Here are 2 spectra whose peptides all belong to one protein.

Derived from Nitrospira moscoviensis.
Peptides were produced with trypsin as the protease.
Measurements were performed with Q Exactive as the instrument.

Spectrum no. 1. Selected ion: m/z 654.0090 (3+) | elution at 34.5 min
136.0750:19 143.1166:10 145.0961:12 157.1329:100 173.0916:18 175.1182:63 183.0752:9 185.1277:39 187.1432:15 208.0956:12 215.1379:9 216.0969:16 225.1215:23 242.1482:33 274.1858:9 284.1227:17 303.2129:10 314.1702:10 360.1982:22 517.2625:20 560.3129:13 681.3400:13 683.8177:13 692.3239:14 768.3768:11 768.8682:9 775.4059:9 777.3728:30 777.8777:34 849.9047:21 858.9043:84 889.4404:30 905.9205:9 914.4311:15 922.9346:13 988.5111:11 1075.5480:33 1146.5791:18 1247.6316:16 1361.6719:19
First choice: AIEATINTASVNTNQEKR, probability 0.90
Marked peaks: {"175.12": "y1", "303.21": "y2", "560.31": "y4", "775.41": "y6", "889.44": "y7", "988.51": "y8", "1075.55": "y9", "1146.58": "y10", "1247.63": "y11", "1361.67": "y12", "681.34": "y12++", "185.13": "b2", "314.17": "b3", "157.13": "a2", "145.10": "internal-AT-CO", "173.09": "internal-AT", "187.14": "internal-TI-CO", "215.14": "internal-TI", "216.10": "internal-NT"}

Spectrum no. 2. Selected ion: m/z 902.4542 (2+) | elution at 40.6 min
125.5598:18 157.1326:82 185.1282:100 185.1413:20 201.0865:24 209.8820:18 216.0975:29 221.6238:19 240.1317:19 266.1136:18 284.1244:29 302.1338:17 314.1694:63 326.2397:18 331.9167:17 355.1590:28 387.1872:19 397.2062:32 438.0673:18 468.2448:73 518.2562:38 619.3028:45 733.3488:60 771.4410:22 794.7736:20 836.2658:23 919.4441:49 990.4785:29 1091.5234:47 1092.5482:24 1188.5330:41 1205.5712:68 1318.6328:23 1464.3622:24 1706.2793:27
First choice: AIEATINTASVNTNQEK, probability 0.99
Marked peaks: {"518.26": "y4", "619.30": "y5", "733.35": "y6", "919.44": "y8", "990.48": "y9", "1091.52": "y10", "1205.57": "y11", "185.13": "b2", "314.17": "b3", "387.19": "y3-NH3", "1188.53": "y11-NH3", "468.24": "b5-H2O", "157.13": "a2", "201.09": "internal-EA", "216.10": "internal-NT", "284.12": "internal-EAT-H2O", "302.13": "internal-EAT"}

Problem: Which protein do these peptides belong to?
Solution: Lipid/polyisoprenoid-binding YceI-like domain-containing protein (NITMOv2_4544, A0A0K2GIZ7).

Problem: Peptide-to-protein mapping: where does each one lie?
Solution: AIEATINTASVNTNQEK (74-90), AIEATINTASVNTNQEKR (74-91).

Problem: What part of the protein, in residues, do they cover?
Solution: The coverage comes to 18 of 203 residues, or 9%.